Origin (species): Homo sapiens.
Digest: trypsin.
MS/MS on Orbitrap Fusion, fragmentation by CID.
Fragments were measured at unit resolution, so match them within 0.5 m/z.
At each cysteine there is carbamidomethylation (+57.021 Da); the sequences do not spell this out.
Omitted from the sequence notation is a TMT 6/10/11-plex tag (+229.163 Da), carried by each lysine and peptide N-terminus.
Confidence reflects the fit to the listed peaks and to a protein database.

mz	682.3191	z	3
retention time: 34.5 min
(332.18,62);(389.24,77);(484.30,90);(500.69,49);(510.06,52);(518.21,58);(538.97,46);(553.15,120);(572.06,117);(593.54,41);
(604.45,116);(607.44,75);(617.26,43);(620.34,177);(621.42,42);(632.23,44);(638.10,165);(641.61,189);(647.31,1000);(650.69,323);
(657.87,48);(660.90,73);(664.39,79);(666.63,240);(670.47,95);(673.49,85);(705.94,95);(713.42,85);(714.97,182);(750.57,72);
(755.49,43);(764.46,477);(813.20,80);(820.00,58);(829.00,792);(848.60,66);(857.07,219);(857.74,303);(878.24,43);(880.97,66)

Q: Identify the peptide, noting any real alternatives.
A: GVPHPEDDHSQVEGPES
Assignment confidence: 99%

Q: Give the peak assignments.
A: 332.18 y(3), 389.24 y(4), 518.21 y(5), 617.26 y(6), 713.42 y(13)++, 620.34 b(4), 538.97 b(8)++, 607.44 b(9)++, 650.69 b(10)++, 714.97 b(11)++, 764.46 b(12)++, 829.00 b(13)++, 553.15 b(13)+++, 857.74 b(14)++, 572.06 b(14)+++, 604.45 b(15)+++, 647.31 b(16)+++, 705.94 b(11)-H2O++, 621.42 b(4) 13C

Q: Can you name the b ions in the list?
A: b4, b8, b9, b10, b11, b12, b13, b14, b15 and b16.